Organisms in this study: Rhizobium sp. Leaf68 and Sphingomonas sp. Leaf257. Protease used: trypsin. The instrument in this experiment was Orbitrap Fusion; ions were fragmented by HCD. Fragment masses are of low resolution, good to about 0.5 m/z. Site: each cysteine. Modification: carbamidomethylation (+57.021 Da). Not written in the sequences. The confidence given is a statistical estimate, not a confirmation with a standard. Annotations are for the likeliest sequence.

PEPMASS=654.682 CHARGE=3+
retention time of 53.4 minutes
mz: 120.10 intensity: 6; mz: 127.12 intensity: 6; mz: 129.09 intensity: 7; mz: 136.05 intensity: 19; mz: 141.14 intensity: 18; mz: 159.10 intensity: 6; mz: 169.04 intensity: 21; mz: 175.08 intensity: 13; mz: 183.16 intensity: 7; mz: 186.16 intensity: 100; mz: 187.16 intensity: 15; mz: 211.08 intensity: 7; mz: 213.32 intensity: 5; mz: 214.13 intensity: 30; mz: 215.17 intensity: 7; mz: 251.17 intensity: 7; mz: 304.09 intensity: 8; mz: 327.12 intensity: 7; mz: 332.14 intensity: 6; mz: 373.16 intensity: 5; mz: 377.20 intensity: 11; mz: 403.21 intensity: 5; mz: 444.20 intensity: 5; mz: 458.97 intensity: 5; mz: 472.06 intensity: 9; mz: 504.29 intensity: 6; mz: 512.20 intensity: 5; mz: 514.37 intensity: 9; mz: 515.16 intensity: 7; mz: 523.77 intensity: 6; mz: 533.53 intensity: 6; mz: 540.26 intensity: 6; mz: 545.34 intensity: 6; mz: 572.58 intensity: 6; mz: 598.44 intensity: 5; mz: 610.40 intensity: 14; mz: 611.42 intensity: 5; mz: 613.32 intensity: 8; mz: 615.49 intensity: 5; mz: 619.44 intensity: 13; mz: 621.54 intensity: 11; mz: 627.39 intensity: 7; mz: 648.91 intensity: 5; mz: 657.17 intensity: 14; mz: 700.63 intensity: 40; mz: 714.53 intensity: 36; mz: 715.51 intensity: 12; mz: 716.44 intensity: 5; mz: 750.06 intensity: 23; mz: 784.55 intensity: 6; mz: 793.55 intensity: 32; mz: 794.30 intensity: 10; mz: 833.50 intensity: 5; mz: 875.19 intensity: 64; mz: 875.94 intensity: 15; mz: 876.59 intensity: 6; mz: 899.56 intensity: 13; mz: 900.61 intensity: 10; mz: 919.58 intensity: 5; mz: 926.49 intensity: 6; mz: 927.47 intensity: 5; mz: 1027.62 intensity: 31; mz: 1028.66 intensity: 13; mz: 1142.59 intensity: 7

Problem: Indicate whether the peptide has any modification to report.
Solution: No, none to report.

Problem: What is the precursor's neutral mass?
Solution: With 1.00728 as the proton mass, (m/z − 1.00728) × 3 = 1961.024 Da.

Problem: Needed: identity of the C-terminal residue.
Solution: Arginine (R)

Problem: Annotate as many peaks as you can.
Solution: 175.08 is y1 +R, 304.09 is y2 +E, 403.21 is y3 +V, 504.29 is y4 +T, 714.53 is y6 +PL, 899.56 is y8 +GK, 1027.62 is y10 +GA, 514.37 is y10^2+, 1142.59 is y11 +D, 621.54 is y12^2+ +V, 657.17 is y13^2+ +A, 700.63 is y14^2+ +S, 750.06 is y15^2+ +V, 793.55 is y16^2+ +S, 875.19 is y17^2+ +Y, 214.13 is b2 +NV, 377.20 is b3 +Y, 545.34 is b5-18, 186.16 is a2, 136.05 is imm Y, 715.51 is y6 isotope, 1028.66 is y10 isotope

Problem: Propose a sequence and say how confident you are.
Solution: NVYSVSAVDGAGKPLTVER (prob. 99%)